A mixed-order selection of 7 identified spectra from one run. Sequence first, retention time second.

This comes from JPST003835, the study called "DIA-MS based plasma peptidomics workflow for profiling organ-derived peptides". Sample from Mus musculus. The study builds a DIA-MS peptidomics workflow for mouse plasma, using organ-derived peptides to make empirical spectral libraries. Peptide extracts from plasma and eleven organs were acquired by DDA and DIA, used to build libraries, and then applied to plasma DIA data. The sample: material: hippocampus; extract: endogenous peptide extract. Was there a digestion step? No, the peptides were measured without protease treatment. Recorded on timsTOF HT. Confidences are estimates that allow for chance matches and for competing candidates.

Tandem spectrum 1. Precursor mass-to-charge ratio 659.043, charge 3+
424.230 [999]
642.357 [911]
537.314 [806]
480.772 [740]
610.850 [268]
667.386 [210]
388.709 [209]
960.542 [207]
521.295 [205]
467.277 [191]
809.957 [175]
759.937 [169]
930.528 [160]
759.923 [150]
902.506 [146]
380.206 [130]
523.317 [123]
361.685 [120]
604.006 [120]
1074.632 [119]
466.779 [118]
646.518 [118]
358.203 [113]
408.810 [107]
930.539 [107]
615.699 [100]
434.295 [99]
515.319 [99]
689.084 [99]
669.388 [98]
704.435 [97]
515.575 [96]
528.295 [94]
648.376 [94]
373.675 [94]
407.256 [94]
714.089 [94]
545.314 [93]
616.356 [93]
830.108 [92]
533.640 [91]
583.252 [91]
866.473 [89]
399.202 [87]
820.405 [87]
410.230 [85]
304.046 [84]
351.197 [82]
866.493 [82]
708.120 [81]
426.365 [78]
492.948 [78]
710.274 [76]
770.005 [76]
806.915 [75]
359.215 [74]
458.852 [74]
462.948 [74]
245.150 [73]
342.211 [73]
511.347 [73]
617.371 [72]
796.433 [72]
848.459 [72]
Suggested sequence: IRHNPTGAILFLGQVNKP [confident]
Labelled peaks: 424.230 b8^2 | 642.357 y6 | 537.314 b10^2 | 480.772 b9^2 | 610.850 b11^2 | 667.386 b12^2 | 388.709 b7^2 | 960.542 b9 | 521.295 b4 | 759.937 b14^2 | 902.506 y8 | 380.206 b7-NH3^2 | 358.203 y3 | 930.539 b17^2 | 407.256 b3 | 399.202 int(GQVN) | 351.197 b6-H2O^2 | 866.493 b16^2 | 342.211 int(VNK)
Elution time: 29.8 minutes

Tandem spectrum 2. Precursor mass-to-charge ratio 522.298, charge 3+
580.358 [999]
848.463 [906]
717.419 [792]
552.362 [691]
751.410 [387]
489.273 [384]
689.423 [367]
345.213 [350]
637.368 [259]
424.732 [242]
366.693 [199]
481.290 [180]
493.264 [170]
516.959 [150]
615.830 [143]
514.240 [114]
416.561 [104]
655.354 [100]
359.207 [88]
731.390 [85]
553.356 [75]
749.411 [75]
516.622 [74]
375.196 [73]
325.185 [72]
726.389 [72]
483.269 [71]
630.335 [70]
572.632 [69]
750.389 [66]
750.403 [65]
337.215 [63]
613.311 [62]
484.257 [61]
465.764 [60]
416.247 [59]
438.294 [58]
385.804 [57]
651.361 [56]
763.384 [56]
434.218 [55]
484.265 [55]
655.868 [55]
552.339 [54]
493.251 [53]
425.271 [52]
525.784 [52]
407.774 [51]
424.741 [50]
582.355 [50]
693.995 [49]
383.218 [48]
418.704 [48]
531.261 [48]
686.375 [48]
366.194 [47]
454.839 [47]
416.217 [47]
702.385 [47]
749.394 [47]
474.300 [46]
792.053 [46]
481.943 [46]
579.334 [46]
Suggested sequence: VRPQVHPNYRVTV [confident]
Labelled peaks: 580.358 b5 | 848.463 y7 | 717.419 b6 | 552.362 a5 | 751.410 y6 | 489.273 y12^3 | 689.423 a6 | 637.368 y5 | 424.732 y7^2 | 481.290 b4 | 493.264 y8^2 | 615.830 b10-NH3^2 | 655.354 y11^2 | 359.207 b6^2 | 516.622 parent-NH3^3 | 325.185 int(PQV) | 630.335 int(PNYRV) | 484.257 y8-H2O^2 | 434.218 int(NYR) | 416.217 y7-NH3^2 | 474.300 y4
Elution time: 15.1 minutes

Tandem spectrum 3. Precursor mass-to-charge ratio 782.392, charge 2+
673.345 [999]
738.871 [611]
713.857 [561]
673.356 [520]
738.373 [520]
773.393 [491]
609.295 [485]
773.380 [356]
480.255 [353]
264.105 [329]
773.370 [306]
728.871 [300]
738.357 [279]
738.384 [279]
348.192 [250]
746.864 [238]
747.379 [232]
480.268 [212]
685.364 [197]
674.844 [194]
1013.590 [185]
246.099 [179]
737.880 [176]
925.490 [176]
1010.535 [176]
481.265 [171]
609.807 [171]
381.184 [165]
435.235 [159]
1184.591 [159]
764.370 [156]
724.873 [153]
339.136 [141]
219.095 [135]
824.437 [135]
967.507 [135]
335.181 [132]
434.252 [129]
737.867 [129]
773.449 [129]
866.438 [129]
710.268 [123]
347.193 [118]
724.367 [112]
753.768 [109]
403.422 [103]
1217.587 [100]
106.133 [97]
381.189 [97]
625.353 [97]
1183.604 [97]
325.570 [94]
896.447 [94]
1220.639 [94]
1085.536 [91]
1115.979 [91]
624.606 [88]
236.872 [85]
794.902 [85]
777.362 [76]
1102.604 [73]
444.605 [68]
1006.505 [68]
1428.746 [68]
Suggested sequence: HGSVVSTRTYEKEA [confident]
Labelled peaks: 673.345 b12^2 | 713.857 y13^2 | 609.295 b11^2 | 773.380 parent-H2O^2 | 480.255 b5 | 264.105 b3-H2O | 728.871 b13-H2O^2 | 685.364 y12^2 | 925.490 b9 | 219.095 y2 | 824.437 b8 | 737.867 b13^2 | 347.193 y3 | 1217.587 b11 | 381.189 b4 | 1183.604 y10 | 896.447 y7
Elution time: 7.0 minutes

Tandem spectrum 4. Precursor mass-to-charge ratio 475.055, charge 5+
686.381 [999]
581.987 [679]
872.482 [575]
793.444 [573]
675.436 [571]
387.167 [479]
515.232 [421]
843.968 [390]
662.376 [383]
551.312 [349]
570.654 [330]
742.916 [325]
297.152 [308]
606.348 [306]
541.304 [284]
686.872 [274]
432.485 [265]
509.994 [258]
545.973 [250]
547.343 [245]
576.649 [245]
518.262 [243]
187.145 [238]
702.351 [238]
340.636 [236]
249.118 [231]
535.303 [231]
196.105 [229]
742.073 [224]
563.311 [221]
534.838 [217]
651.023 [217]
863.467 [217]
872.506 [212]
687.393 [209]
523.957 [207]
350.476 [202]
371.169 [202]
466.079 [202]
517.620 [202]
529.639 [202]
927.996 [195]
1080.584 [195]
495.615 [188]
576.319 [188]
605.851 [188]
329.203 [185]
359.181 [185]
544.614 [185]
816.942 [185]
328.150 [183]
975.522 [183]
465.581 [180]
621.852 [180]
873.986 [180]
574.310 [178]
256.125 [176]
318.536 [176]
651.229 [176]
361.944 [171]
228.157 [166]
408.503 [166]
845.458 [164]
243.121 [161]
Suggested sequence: MSPAQLGTTIYKEFEKRKML [confident]
Labelled peaks: 686.381 y10^2 | 581.987 y14^3 | 872.482 y14^2 | 793.444 y12^2 | 675.436 y5 | 387.167 b4 | 515.232 b5 | 843.968 y13^2 | 662.376 y16^3 | 742.916 y11^2 | 547.343 y4 | 702.351 b13-NH3^2 | 863.467 y14-H2O^2 | 1080.584 y8 | 495.615 y11^3
Elution time: 39.8 minutes

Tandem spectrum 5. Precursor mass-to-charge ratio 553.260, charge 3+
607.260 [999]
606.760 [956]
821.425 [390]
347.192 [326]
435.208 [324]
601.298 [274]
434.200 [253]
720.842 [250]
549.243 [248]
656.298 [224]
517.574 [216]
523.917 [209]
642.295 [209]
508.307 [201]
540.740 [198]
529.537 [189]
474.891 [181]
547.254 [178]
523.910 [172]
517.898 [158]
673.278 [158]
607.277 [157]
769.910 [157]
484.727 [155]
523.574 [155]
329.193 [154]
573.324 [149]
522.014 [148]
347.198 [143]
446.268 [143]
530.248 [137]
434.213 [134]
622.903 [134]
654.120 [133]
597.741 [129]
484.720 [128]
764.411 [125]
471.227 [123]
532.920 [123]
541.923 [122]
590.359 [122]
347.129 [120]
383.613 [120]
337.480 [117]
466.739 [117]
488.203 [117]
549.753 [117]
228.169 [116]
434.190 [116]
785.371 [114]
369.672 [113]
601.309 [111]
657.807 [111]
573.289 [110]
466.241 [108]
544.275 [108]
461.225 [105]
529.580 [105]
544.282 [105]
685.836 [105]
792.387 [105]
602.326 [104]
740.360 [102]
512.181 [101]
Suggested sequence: RDDTLHETEDVKEA [confident]
Labelled peaks: 607.260 b10^2 isotope | 606.760 b10^2 | 347.192 y3 | 601.298 b5 | 434.200 b7^2 | 549.243 b9^2 | 656.298 b11^2 | 540.740 b9-NH3^2 | 547.254 parent-H2O^3 | 484.727 b8^2 | 446.268 y4 | 488.203 b4
Elution time: 8.4 minutes

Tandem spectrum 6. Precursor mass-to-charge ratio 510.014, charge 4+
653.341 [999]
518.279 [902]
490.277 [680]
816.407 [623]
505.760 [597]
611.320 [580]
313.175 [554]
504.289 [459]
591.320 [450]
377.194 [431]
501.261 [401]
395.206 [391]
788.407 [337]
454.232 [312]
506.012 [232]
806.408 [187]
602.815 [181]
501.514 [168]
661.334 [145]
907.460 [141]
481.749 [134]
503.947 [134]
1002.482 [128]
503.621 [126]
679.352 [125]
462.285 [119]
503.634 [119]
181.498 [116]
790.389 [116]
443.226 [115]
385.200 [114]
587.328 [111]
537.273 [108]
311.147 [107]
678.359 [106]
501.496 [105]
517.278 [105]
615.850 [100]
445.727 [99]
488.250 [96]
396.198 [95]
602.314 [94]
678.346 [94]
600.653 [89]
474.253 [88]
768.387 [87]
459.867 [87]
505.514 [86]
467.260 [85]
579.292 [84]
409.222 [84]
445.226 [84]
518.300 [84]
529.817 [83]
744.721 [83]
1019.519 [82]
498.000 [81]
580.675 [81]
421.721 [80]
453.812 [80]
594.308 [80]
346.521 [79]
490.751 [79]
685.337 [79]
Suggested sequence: GYRIYYWKTQSSSKRN [confident]
Labelled peaks: 653.341 b5 | 518.279 y9^2 | 490.277 b4 | 816.407 b6 | 505.760 parent-NH3^4 | 611.320 y10^2 | 504.289 y4 | 591.320 y5 | 377.194 b3 | 788.407 y7-H2O | 454.232 y8^2 | 506.012 parent-NH3^4 isotope | 806.408 y7 | 907.460 y8 | 1002.482 b7 | 462.285 a4 | 678.359 y6 | 602.314 y10-H2O^2 | 505.514 parent-H2O^4 | 579.292 int(YWKT) | 445.226 y8-H2O^2
Elution time: 13.4 minutes

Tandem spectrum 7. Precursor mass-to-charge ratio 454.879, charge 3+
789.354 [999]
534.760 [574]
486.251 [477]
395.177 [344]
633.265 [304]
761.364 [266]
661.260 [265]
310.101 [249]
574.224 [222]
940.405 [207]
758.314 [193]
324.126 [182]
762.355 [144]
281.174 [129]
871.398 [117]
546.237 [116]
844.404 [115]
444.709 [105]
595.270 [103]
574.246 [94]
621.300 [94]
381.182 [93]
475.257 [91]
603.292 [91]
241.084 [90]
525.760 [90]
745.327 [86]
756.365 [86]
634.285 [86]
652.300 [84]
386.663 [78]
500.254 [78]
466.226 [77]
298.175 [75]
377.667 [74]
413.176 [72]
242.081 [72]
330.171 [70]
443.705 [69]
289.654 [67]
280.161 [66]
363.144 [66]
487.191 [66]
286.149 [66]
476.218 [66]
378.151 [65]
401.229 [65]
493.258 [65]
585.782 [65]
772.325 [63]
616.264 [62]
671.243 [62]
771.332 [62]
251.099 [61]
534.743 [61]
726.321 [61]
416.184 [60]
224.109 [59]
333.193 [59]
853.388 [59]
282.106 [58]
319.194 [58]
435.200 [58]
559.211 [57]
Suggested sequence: KSSYEGHPLSEE [confident]
Labelled peaks: 789.354 b7 | 534.760 b10-H2O^2 | 395.177 b7^2 | 595.270 b5 | 574.246 y10^2 | 634.285 b6-H2O | 652.300 b6 | 386.663 b7-NH3^2 | 500.254 b9^2 | 466.226 b4 | 298.175 int(PLS) | 443.705 b8^2 | 487.191 int(YEGH) | 772.325 b7-NH3 | 771.332 b7-H2O | 435.200 b8-NH3^2
Elution time: 7.5 minutes